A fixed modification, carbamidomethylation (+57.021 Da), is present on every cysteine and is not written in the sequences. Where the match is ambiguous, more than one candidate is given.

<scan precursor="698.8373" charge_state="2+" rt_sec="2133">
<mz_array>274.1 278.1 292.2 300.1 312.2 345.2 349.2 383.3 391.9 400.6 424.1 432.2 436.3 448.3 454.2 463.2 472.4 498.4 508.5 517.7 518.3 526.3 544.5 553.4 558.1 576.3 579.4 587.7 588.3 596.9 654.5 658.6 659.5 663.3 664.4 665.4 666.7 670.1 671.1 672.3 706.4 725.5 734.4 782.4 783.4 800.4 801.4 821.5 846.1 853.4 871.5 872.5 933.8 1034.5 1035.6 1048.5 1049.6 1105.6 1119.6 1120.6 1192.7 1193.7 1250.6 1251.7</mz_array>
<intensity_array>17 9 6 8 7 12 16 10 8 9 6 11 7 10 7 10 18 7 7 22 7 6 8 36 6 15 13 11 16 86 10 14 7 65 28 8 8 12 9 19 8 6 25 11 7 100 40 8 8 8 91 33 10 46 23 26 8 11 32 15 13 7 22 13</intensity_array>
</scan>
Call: GFSAYAHSQVAMK
ID confidence: 0.99
Modified residues: none
Explained intensity: 76%
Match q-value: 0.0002
Precursor neutral mass: 1395.660 Da
Annotated peaks:
y2	278.1
y3	349.2
y4	448.3
y5	576.3
y6	663.3
y7	800.4
y7 2+	400.6
y8	871.5
y8 2+	436.3
y9	1034.5
y10	1105.6
y10 2+	553.4
y11	1192.7
y11 2+	596.9
b3	292.2
b5	526.3
b7	734.4
b8	821.5
b10	1048.5
b11	1119.6
b12	1250.6
y7-H2O	782.4
y8-H2O	853.4
b3-H2O	274.1
b4-H2O	345.2
b6-H2O	579.4
a5	498.4
a7	706.4
y6 13C	664.4
y7 13C	801.4
y8 13C	872.5
y9 13C	1035.6
b10 13C	1049.6
b11 13C	1120.6
y11 13C	1193.7
b12 13C	1251.7

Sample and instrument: Digestion enzyme: trypsin. MS2 resolution: low (0.5 m/z tolerance).